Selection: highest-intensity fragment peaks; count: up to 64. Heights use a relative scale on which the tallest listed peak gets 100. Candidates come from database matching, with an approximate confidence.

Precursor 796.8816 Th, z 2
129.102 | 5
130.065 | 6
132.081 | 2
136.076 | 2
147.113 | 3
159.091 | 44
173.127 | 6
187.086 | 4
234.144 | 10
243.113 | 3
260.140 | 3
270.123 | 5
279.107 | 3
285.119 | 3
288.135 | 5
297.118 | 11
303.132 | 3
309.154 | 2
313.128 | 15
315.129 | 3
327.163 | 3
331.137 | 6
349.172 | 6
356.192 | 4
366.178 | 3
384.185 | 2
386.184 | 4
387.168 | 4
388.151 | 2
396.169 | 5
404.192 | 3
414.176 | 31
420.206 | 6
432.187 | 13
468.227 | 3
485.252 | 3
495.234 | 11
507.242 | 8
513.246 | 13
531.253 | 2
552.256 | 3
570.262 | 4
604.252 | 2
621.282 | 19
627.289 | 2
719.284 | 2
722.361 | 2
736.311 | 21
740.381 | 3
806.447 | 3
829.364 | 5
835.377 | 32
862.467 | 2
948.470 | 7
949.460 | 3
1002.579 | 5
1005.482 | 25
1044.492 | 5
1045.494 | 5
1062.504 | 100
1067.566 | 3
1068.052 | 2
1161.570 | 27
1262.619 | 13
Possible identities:
- GSWTVGGIVDNSADSK (99%)
Monoisotopic mass: 1591.7478 Da
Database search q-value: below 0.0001
Protein match: Uncharacterized protein (BATR1942_03655, A0ABM5LV06)
Taxon: Bacillus atrophaeus
Residues the ladder does not order: G1-W3
Annotation:
y1 147.113
y2 234.144
y3 349.172
y4 420.206
y5 507.242
y6 621.282
y7 736.311
y8 835.377
y9 948.470
y10 1005.482
y11 1062.504
y12 1161.570
y13 1262.619
b3 331.137
b4 432.187
b5 531.253
y1-H2O 129.102
y6-NH3 604.252
y7-NH3 719.284
y11-H2O 1044.492
b3-H2O 313.128
b4-H2O 414.176
b5-H2O 513.246
b6-H2O 570.262
b7-H2O 627.289
a4 404.192
internal WT-CO 260.140
internal WT-H2O 270.123
internal WT 288.135
immonium W 159.091
y11-H2O 13C 1045.494

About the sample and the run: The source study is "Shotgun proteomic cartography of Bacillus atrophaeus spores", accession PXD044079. The sample was obtained from Bacillus atrophaeus ATCC 9372. The sample: strain: ATCC 9372; material: spores; extract: SDS-PAGE single band, trypsin digest. The digestion used trypsin. Instrument | Q Exactive HF.